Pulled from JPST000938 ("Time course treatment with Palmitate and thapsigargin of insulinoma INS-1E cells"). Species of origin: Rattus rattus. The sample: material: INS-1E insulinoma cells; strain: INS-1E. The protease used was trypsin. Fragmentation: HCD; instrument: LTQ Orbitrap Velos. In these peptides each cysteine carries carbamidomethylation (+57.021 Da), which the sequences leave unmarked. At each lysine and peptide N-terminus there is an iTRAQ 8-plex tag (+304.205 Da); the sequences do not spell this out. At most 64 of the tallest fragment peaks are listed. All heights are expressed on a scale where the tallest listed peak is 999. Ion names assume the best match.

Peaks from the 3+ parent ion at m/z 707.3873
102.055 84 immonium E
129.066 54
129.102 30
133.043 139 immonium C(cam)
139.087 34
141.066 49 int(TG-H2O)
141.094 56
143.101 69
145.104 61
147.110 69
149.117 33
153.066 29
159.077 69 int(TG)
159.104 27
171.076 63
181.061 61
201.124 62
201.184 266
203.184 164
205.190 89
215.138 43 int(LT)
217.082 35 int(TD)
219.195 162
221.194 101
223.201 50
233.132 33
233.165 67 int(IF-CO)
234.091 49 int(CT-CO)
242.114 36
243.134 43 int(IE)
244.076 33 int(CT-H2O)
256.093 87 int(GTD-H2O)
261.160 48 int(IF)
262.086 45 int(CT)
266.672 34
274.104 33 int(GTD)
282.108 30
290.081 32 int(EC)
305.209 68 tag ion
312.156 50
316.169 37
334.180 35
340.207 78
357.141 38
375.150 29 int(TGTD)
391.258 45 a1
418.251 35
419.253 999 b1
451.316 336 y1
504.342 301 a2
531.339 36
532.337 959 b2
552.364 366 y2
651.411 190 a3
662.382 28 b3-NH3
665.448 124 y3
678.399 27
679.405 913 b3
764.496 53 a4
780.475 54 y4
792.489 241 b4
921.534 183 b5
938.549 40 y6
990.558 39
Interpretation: NIFIECTGTDLTK
Confidence in the match: 99%
Alternatives: n/a
Mods: only the fixed ones; Formula: C79[13C]14H154N22[15N]2O29S; Calculated mass: 2119.1445 Da; Matched intensity: 74%; Stretches of unproven order: C6-T7, G8-T9